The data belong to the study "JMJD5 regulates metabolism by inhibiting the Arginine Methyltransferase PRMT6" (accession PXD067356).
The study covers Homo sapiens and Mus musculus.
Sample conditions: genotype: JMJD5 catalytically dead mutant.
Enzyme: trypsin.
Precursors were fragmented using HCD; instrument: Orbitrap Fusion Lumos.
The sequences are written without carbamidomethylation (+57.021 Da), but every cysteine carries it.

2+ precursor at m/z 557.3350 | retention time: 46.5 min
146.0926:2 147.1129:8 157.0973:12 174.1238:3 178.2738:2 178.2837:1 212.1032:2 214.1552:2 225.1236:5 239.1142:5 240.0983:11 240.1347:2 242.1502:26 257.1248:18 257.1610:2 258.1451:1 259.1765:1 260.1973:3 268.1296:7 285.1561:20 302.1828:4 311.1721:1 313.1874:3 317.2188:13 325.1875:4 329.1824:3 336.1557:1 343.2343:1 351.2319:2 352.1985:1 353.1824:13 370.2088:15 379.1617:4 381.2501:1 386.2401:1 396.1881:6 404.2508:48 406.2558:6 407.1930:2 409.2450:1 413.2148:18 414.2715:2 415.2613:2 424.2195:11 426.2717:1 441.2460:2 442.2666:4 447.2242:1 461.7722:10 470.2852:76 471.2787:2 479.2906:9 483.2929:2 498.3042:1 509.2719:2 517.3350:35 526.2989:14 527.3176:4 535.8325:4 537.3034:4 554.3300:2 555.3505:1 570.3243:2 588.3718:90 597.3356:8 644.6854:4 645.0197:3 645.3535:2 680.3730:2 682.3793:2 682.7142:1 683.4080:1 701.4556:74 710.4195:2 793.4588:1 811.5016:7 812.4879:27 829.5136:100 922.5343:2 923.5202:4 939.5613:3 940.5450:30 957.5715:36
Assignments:
829.5136 → y8
588.3718 → y6
470.2852 → y9-H2O 2+
701.4556 → y7
404.2508 → y4
957.5715 → y9
517.3350 → y5
940.5450 → y9-NH3
812.4879 → y8-NH3
242.1502 → int QL
285.1561 → b2
413.2148 → b3
257.1248 → int QQ
370.2088 → int QQL
526.2989 → b4
317.2188 → y3
157.0973 → b1
479.2906 → y9 2+
147.1129 → y1
597.3356 → b5
268.1296 → b2-NH3
811.5016 → y8-H2O
406.2558 → y8-H2O 2+
396.1881 → b3-NH3
260.1973 → y2
329.1824 → int AISG
939.5613 → y9-H2O
313.1874 → int QLA
214.1552 → int QL-CO
509.2719 → b4-NH3
351.2319 → y7 2+
441.2460 → int QQLA
240.1347 → int ISG-H2O
257.1610 → a2
415.2613 → y8 2+
710.4195 → b6
498.3042 → a4
258.1451 → int ISG
386.2401 → y4-H2O
426.2717 → int QLAI
Suggested sequence: (carb)-IQQLAISGLK
Match probability: 0.65